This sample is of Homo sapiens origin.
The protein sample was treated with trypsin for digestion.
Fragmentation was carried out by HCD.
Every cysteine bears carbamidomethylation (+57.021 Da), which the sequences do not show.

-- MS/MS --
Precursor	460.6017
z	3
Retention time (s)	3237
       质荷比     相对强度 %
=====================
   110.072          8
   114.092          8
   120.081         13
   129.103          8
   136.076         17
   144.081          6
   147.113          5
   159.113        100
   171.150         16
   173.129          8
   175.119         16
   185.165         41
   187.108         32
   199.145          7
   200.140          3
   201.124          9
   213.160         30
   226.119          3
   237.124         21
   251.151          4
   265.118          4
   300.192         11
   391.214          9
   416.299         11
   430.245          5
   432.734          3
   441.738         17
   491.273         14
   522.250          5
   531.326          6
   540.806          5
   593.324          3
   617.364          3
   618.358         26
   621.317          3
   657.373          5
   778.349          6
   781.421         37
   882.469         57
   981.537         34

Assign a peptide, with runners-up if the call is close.
SVLVVTYSDLKR 0.99

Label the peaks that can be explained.
175.119 = y_1, 416.299 = y_3, 531.326 = y_4, 618.358 = y_5, 781.421 = y_6, 391.214 = y_6++, 882.469 = y_7, 441.738 = y_7++, 981.537 = y_8, 491.273 = y_8++, 540.806 = y_9++, 187.108 = b_2, 300.192 = b_3, 200.140 = y_3-NH3++, 432.734 = y_7-H2O++, 159.113 = a_2, 171.150 = VV-CO internal, 173.129 = VT-CO internal, 185.165 = VL-CO internal, 199.145 = VV internal, 201.124 = VT internal, 213.160 = VL internal, 237.124 = TY-CO internal, 265.118 = TY internal, 136.076 = imm(Y)

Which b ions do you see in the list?
b2 and b3.